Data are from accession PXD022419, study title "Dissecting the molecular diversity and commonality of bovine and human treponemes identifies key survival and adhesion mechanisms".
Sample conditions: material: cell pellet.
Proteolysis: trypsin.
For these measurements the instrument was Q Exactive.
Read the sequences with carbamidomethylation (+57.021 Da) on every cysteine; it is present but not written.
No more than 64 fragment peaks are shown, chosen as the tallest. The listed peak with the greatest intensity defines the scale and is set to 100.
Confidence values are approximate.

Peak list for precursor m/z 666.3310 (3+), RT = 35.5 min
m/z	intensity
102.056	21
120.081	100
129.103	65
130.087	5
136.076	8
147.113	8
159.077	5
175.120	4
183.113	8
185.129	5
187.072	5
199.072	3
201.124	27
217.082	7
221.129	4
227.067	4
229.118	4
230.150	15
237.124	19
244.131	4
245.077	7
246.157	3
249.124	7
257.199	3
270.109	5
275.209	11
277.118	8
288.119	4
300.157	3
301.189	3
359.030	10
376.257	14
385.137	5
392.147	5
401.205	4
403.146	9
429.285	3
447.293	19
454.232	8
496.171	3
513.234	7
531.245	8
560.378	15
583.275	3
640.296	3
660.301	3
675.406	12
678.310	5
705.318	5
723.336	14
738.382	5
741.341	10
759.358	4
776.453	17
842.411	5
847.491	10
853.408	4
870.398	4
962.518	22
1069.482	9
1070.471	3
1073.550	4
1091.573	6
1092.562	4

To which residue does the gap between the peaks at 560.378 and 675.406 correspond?
A residue mass of 115.027, that of aspartate (D), matches the observed gap of 115.028.

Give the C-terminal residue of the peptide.
K (lysine).

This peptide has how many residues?
Residues: 18.

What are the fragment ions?
147.113 y1 +K; 275.209 y2 +K; 376.257 y3 +T; 447.293 y4 +A; 560.378 y5 +I; 675.406 y6 +D; 776.453 y7 +T; 847.491 y8 +A; 962.518 y9 +D; 229.118 b2 +EV; 759.358 b7; 129.103 y1-18; 130.087 y1-17; 257.199 y2-18; 429.285 y4-18; 1073.550 y10-18; 454.232 b4-18; 583.275 b5-18; 640.296 b6-18; 741.341 b7-18; 102.056 a1; 201.124 a2; 159.077 internal-GT; 185.129 internal-IA; 187.072 internal-EG; 199.072 internal-TD-18; 217.082 internal-TD; 221.129 internal-TF-28; 227.067 internal-DE-18; 230.150 internal-TK; 244.131 internal-KD; 245.077 internal-DE; 249.124 internal-TF; 270.109 internal-EGT-18; 277.118 internal-FE; 288.119 internal-EGT; 300.157 internal-DIA; 301.189 internal-ATK; 392.147 internal-FED; 401.205 internal-ATDI; 403.146 internal-DEGT; 120.081 Imm-F

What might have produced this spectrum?
EVKDEGTFEDATDIATKK (confidence 0.99)

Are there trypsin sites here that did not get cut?
missed=2; after K3 and K17.

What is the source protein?
Lipoprotein (HMPREF9195_01444, A0AA87NQL0, Treponema medium), residues 458 to 475.